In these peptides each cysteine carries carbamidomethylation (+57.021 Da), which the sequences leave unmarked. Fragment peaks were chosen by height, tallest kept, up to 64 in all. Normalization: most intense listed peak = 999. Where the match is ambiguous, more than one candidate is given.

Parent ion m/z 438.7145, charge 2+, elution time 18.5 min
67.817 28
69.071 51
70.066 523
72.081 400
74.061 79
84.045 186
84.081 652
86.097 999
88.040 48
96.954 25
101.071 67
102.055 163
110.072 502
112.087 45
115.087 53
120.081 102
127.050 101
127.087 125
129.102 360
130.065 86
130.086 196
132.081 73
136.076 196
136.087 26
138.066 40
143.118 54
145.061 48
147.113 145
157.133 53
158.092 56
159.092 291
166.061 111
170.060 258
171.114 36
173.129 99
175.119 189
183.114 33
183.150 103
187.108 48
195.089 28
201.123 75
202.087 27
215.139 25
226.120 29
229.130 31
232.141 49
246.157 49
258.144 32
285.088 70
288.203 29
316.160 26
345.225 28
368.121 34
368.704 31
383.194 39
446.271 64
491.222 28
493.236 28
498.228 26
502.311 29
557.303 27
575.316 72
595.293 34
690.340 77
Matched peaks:
175.119: y1
246.157: y2
345.225: y3
446.271: y4
575.316: y5
690.340: y6
158.092: y1-NH3
229.130: y2-NH3
557.303: y5-H2O
72.081: imm. V
74.061: imm. T
84.045: imm. E-H2O
88.040: imm. D
102.055: imm. E
112.087: imm. R-NH3
159.092: imm. W
Peptide call: WDETVAR
How sure: 0.99
Modified residues: none
Chemical formula: C38H57N11O13
Monoisotopic mass: 875.4137 Da
Bond coverage: 6 of 6
Precursor neutral mass: 875.414 Da

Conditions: Protein cleavage by trypsin. Method used for fragmentation: HCD.